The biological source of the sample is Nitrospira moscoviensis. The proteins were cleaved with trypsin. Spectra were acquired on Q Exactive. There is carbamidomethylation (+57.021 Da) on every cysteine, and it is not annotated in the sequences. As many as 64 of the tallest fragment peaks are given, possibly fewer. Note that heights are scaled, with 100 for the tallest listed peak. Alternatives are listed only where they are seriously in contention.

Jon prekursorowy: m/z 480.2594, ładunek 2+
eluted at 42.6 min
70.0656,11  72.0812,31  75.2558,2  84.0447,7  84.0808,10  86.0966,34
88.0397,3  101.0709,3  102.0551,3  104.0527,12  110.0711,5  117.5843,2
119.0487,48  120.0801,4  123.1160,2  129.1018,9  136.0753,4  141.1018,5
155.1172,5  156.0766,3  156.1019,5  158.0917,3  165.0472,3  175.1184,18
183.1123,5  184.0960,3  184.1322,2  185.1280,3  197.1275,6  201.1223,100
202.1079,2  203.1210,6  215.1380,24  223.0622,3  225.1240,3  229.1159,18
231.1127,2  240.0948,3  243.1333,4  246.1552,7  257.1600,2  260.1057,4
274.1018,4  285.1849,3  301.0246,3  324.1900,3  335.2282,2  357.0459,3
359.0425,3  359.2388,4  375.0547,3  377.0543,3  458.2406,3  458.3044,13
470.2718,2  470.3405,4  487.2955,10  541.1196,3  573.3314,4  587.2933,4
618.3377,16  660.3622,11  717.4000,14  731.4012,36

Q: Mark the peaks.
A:
* 175.1184 = y1
* 458.3044 = y4
* 573.3314 = y5
* 660.3622 = y6
* 731.4012 = y7
* 229.1159 = b2
* 158.0917 = y1-NH3
* 257.1600 = y2-NH3
* 88.0397 = a1
* 201.1223 = a2
* 185.1280 = IA internal
* 274.1018 = ASD internal
* 72.0812 = imm. V
* 86.0966 = imm. L/I

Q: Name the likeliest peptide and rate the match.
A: DIASDALVR
Assignment confidence: secure, 99%

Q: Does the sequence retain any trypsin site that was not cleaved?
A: None.

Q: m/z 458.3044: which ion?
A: The peak at m/z 458.3044 is assigned to y4, which represents the last 4 residues (ALVR), charge 1+.